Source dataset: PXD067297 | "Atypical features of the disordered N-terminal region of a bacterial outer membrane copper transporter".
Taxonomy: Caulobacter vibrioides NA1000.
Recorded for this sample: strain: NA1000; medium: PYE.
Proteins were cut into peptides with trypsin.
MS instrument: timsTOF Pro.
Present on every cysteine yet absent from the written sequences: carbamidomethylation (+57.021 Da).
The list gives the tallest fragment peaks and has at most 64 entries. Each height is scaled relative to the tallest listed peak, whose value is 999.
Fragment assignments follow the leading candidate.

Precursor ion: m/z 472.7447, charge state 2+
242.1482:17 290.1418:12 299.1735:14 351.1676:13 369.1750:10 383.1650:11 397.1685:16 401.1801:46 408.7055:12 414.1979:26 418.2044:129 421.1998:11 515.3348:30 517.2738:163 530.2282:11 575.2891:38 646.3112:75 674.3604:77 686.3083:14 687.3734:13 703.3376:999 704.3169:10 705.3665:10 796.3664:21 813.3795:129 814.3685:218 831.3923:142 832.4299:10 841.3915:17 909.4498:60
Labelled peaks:
mz,ion
290.1418,y(2)
418.2044,y(3)
517.2738,y(4)
646.3112,y(5)
703.3376,y(6)
831.3923,y(7)
242.1482,b(2)
299.1735,b(3)
401.1801,y(3)-NH3
686.3083,y(6)-NH3
813.3795,y(7)-H2O
814.3685,y(7)-NH3
414.1979,internal QGEV
Call: LQGEVQDR 0.99
Molecular formula: C38H65N13O15 | Calculated mass: 943.4723 Da | Precursor error: +2.7 ppm | Matched intensity: 84% | Bonds covered: 6 of 7 | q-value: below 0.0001 | Protein: TolA protein (tolA, A0A0H3CD06) | Position in protein: 179-186 | Taxon: Caulobacter vibrioides